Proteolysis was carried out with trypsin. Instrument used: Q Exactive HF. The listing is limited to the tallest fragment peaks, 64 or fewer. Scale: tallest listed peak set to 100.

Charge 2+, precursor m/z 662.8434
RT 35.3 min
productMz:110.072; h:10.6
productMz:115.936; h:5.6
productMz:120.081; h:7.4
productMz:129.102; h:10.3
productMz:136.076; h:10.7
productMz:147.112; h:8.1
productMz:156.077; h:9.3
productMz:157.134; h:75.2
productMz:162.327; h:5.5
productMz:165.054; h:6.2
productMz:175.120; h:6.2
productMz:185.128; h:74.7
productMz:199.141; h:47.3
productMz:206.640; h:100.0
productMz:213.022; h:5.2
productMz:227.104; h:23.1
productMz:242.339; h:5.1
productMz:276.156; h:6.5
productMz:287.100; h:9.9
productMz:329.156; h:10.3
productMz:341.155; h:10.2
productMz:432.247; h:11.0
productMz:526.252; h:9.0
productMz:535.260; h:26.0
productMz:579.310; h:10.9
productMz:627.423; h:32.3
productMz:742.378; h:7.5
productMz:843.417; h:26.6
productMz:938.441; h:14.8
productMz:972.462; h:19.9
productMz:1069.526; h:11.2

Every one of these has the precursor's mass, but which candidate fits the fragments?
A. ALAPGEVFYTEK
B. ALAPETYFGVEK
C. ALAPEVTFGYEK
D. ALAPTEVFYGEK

B
Ion types: b and y; matched: 6 for A, 10 for B, 7 for C and 7 for D.

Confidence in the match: 99%
Peak labels:
| m/z | ion |
|---|---|
| 147.112 | y1 |
| 276.156 | y2 |
| 432.247 | y4 |
| 579.310 | y5 |
| 742.378 | y6 |
| 843.417 | y7 |
| 972.462 | y8 |
| 1069.526 | y9 |
| 535.260 | y9++ |
| 185.128 | b2 |
| 129.102 | y1-H2O |
| 526.252 | y9-H2O++ |
| 157.134 | a2 |
| 227.104 | int PE |
| 120.081 | F immonium |
| 136.076 | Y immonium |